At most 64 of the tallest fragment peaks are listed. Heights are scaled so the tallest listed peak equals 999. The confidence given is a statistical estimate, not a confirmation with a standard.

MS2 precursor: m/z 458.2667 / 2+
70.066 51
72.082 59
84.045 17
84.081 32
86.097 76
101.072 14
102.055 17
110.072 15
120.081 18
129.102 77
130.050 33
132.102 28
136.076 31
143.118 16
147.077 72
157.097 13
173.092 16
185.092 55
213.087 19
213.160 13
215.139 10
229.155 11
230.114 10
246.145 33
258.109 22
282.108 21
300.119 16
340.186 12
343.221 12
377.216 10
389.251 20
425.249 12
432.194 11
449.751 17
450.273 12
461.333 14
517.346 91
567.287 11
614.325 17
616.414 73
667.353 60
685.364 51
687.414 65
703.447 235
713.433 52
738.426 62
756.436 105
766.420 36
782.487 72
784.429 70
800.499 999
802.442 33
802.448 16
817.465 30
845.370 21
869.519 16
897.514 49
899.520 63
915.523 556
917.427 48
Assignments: 132.102 -> y1 | 389.251 -> y3 | 517.346 -> y4 | 616.414 -> y5 | 703.447 -> y6 | 800.499 -> y7 | 213.087 -> b2 | 300.119 -> b3 | 784.429 -> b7 | 215.139 -> y2-H2O | 343.221 -> y6-H2O++ | 782.487 -> y7-H2O | 282.108 -> b3-H2O | 766.420 -> b7-H2O | 185.092 -> a2 | 756.436 -> a7 | 449.751 -> parent-NH3++ | 915.523 -> parent | 70.066 -> immonium P | 72.082 -> immonium V | 84.081 -> immonium K-NH3 | 86.097 -> immonium L/I
Putative peptide: DPSVKRTL - very high, 99%
Elemental formula: C39H70N12O13
Precursor error: +0.3 ppm
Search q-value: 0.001
Species: Homo sapiens
Residues whose order the peaks leave open: R6-T7

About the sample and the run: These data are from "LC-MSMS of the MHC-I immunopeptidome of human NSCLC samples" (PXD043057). The sample was taken from Homo sapiens. Conditions of this sample: material: lung tumor tissue; clinical group: non-small cell lung carcinoma; extract: MHC class I immunoprecipitation (W6/32), eluted peptides. The workflow contained no protease digestion step. The peptides were measured on orbitrap.